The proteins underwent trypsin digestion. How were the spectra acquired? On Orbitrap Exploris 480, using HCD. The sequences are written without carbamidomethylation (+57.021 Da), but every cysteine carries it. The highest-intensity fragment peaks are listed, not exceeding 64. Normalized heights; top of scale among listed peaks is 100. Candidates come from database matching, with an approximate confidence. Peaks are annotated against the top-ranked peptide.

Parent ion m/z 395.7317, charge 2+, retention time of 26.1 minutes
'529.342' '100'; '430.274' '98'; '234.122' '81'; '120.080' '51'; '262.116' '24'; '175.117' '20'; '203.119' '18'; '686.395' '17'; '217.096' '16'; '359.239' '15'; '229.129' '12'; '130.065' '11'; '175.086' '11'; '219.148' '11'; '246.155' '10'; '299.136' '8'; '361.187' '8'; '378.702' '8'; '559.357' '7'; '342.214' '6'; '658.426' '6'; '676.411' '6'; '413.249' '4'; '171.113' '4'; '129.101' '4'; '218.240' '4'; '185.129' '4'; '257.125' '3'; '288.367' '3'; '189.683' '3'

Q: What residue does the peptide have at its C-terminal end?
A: Arginine, symbol R.

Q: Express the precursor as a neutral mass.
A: Take the m/z, subtract 1.00728, multiply what remains by 2, and you get 789.449 Da.

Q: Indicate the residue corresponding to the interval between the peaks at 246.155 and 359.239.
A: The distance between the peaks is 113.084, which fits the residue mass of leucine or isoleucine (L/I), 113.084.

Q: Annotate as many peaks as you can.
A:
y1 +R	175.117
y2 +A	246.155
y3 +L	359.239
y4 +A	430.274
y5 +V	529.342
y6 +F	676.411
b2 +NF	262.116
b3 +V	361.187
y2-17	229.129
y3-17	342.214
y4-17	413.249
a2	234.122
internal VA	171.113
internal AL	185.129
immonium F	120.080

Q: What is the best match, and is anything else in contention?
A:
  NFVALAR: very high, 99%

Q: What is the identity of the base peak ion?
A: m/z 529.342 corresponds to y5, i.e. the last 5 residues (VALAR), charge 1+.

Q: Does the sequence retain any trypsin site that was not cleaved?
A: Zero.

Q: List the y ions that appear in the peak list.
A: y1, y2, y3, y4, y5 and y6.

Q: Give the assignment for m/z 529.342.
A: The identity of the m/z 529.342 peak is y5: the last 5 residues (VALAR), charge 1+.